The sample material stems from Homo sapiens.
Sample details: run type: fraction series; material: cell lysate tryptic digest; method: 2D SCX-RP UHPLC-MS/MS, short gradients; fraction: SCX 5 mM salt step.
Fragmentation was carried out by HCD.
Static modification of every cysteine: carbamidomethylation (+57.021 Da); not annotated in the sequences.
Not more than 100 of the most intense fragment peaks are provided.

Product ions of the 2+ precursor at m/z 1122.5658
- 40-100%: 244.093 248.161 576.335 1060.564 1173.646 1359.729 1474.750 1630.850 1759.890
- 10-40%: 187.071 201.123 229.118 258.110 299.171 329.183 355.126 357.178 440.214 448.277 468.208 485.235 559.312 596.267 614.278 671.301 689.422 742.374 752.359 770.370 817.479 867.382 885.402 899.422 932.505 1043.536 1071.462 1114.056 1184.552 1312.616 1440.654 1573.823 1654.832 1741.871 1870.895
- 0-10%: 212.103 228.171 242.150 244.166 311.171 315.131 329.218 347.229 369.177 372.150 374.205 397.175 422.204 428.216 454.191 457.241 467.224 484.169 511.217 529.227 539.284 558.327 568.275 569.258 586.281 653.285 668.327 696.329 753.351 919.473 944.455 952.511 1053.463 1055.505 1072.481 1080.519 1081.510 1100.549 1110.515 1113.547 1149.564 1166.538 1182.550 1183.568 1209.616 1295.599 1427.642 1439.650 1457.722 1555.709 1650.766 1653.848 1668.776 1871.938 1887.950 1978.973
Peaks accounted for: y2 248.16; y3 347.23; y4 448.28; y5 576.34; y6 689.42; y7 817.48; y8 932.51; y9 1060.56; y10 1173.65; y11 1359.73; y12 1474.75; y13 1573.82; y14 1630.85; y15 1759.89; y16 1887.95; b2 187.07; b3 244.09; b4 357.18; b5 485.24; b6 614.28; b7 671.30; b8 770.37; b9 885.40; b11 1184.55; b12 1312.62; b13 1427.64; b14 1555.71; b15 1668.78; y3-H2O 329.22; y5-H2O 558.33; y5-NH3 559.31; y9-NH3 1043.54; y12-NH3 1457.72; y15-H2O 1741.87; b5-H2O 467.22; b5-NH3 468.21; b6-H2O 596.27; b7-H2O 653.29; b8-H2O 752.36; b9-H2O 867.38; b10-H2O 1053.46; b11-H2O 1166.54; b12-NH3 1295.60; b15-H2O 1650.77; a4 329.18; a5 457.24; a6 586.28; a8 742.37; prec-H2O++ 1113.55; prec-NH3++ 1114.06; int TV 201.12; int VK 228.17; int LQ 242.15; int QE 258.11; int GLQ 299.17; int QEG 315.13; int QDQ 372.15; int EGLQ 428.22
Peptide matches:
#1 GEGLQEGVDWLQDQIQTVKT, 0.99
Mods: none | Chemical formula: C97H154N26O35 | Bonds covered: 17 of 19 | Observed mass: 2243.117 Da